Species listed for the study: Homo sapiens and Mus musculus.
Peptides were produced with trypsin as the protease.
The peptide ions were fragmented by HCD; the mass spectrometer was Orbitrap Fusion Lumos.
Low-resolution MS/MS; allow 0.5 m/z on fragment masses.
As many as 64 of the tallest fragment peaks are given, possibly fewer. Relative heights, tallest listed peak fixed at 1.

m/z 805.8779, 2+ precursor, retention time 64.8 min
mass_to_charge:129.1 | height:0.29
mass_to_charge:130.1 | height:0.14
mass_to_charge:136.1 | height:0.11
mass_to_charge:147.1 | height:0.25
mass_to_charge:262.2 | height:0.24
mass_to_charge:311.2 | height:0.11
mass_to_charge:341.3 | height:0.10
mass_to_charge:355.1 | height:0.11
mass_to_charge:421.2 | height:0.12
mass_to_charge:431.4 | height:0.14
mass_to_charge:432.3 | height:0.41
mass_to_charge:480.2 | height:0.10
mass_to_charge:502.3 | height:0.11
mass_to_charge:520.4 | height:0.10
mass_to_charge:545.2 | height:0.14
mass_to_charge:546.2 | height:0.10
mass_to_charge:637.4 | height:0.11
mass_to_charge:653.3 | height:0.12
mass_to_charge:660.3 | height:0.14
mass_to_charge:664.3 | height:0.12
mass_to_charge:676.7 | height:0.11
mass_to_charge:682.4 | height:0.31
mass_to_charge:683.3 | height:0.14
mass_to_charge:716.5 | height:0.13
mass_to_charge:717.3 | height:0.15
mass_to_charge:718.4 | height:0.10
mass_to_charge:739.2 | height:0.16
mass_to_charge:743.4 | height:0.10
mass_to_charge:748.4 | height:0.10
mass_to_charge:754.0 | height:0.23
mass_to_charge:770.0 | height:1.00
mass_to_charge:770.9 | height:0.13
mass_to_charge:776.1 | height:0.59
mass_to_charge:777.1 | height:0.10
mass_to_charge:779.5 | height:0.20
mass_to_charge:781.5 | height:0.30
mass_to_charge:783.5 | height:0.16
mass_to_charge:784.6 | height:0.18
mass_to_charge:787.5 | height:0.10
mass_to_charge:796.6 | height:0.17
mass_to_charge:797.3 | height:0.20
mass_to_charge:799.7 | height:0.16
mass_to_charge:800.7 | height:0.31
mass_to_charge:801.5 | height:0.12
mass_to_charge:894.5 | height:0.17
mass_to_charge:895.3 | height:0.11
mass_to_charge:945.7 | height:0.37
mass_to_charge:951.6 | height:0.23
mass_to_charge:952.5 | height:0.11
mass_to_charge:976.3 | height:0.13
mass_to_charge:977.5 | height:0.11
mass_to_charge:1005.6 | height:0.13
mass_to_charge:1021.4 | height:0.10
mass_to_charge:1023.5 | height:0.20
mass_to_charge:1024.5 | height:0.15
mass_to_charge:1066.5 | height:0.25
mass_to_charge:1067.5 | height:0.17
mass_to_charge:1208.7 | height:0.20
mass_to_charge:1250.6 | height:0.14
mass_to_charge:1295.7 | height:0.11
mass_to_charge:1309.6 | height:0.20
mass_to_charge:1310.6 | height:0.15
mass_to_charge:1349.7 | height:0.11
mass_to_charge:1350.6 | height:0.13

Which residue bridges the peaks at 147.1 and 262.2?
The two peaks differ by 115.1; this matches aspartate (D), residue mass 115.0.

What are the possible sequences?
C(nem)SDNDGIVHIAVDK (confident)

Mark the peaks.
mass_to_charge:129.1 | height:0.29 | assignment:y_1-H2O
mass_to_charge:130.1 | height:0.14 | assignment:n/a
mass_to_charge:136.1 | height:0.11 | assignment:n/a
mass_to_charge:147.1 | height:0.25 | assignment:y_1
mass_to_charge:262.2 | height:0.24 | assignment:y_2
mass_to_charge:311.2 | height:0.11 | assignment:n/a
mass_to_charge:341.3 | height:0.10 | assignment:n/a
mass_to_charge:355.1 | height:0.11 | assignment:n/a
mass_to_charge:421.2 | height:0.12 | assignment:n/a
mass_to_charge:431.4 | height:0.14 | assignment:n/a
mass_to_charge:432.3 | height:0.41 | assignment:y_4
mass_to_charge:480.2 | height:0.10 | assignment:n/a
mass_to_charge:502.3 | height:0.11 | assignment:n/a
mass_to_charge:520.4 | height:0.10 | assignment:n/a
mass_to_charge:545.2 | height:0.14 | assignment:b_4
mass_to_charge:546.2 | height:0.10 | assignment:n/a
mass_to_charge:637.4 | height:0.11 | assignment:n/a
mass_to_charge:653.3 | height:0.12 | assignment:n/a
mass_to_charge:660.3 | height:0.14 | assignment:b_5
mass_to_charge:664.3 | height:0.12 | assignment:y_6-H2O
mass_to_charge:676.7 | height:0.11 | assignment:n/a
mass_to_charge:682.4 | height:0.31 | assignment:y_6
mass_to_charge:683.3 | height:0.14 | assignment:y_6 13C
mass_to_charge:716.5 | height:0.13 | assignment:n/a
mass_to_charge:717.3 | height:0.15 | assignment:b_6
mass_to_charge:718.4 | height:0.10 | assignment:n/a
mass_to_charge:739.2 | height:0.16 | assignment:n/a
mass_to_charge:743.4 | height:0.10 | assignment:n/a
mass_to_charge:748.4 | height:0.10 | assignment:n/a
mass_to_charge:754.0 | height:0.23 | assignment:n/a
mass_to_charge:770.0 | height:1.00 | assignment:n/a
mass_to_charge:770.9 | height:0.13 | assignment:n/a
mass_to_charge:776.1 | height:0.59 | assignment:n/a
mass_to_charge:777.1 | height:0.10 | assignment:n/a
mass_to_charge:779.5 | height:0.20 | assignment:n/a
mass_to_charge:781.5 | height:0.30 | assignment:y_7
mass_to_charge:783.5 | height:0.16 | assignment:n/a
mass_to_charge:784.6 | height:0.18 | assignment:n/a
mass_to_charge:787.5 | height:0.10 | assignment:n/a
mass_to_charge:796.6 | height:0.17 | assignment:n/a
mass_to_charge:797.3 | height:0.20 | assignment:n/a
mass_to_charge:799.7 | height:0.16 | assignment:n/a
mass_to_charge:800.7 | height:0.31 | assignment:n/a
mass_to_charge:801.5 | height:0.12 | assignment:n/a
mass_to_charge:894.5 | height:0.17 | assignment:y_8
mass_to_charge:895.3 | height:0.11 | assignment:y_8 13C
mass_to_charge:945.7 | height:0.37 | assignment:n/a
mass_to_charge:951.6 | height:0.23 | assignment:y_9
mass_to_charge:952.5 | height:0.11 | assignment:y_9 13C
mass_to_charge:976.3 | height:0.13 | assignment:n/a
mass_to_charge:977.5 | height:0.11 | assignment:n/a
mass_to_charge:1005.6 | height:0.13 | assignment:n/a
mass_to_charge:1021.4 | height:0.10 | assignment:n/a
mass_to_charge:1023.5 | height:0.20 | assignment:n/a
mass_to_charge:1024.5 | height:0.15 | assignment:n/a
mass_to_charge:1066.5 | height:0.25 | assignment:b_9 or y_10
mass_to_charge:1067.5 | height:0.17 | assignment:n/a
mass_to_charge:1208.7 | height:0.20 | assignment:n/a
mass_to_charge:1250.6 | height:0.14 | assignment:b_11
mass_to_charge:1295.7 | height:0.11 | assignment:y_12
mass_to_charge:1309.6 | height:0.20 | assignment:n/a
mass_to_charge:1310.6 | height:0.15 | assignment:n/a
mass_to_charge:1349.7 | height:0.11 | assignment:b_12
mass_to_charge:1350.6 | height:0.13 | assignment:n/a

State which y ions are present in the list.
y1, y2, y4, y6, y7, y8, y9 and y12.

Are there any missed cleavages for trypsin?
No missed cleavages.

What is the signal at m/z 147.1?
m/z: 147.1 | Ion: y_1 | Description: the last residue (K), charge 1+